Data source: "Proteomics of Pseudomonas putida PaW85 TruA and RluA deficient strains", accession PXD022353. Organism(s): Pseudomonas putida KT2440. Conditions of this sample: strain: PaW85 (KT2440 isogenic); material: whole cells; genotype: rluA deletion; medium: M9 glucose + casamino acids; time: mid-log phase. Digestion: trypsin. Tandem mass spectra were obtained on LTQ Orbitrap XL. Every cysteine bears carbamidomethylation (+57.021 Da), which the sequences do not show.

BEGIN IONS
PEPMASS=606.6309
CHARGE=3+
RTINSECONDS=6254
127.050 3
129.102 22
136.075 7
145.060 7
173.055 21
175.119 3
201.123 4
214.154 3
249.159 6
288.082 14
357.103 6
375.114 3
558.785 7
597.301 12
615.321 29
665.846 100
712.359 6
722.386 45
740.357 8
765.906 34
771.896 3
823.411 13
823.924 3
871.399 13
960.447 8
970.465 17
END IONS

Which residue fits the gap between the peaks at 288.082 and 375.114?
Measured gap 87.032 versus residue mass 87.032: a match to serine (S).

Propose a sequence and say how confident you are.
N[+0.9840]GDSLTLRPEGTAACVR (confidence 98%)

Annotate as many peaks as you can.
y12²⁺ at 665.846, y13²⁺ at 722.386, y14²⁺ at 765.906, y11²⁺ at 615.321, b2 at 173.055, b3 at 288.082, y15²⁺ at 823.411, y9 at 960.447, y10²⁺ at 558.785, a2 at 145.060, b4-H2O at 357.103, int. SL at 201.123, y1 at 175.119, b4 at 375.114

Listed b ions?
b2, b3 and b4.

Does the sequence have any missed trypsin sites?
None were missed.

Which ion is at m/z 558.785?
m/z 558.785 is identified as y10²⁺, representing the last 10 residues (RPEGTAACVR), charge 2+.

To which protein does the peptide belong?
Histidine--tRNA ligase (hisS, Q88PJ6), residues 74 to 90.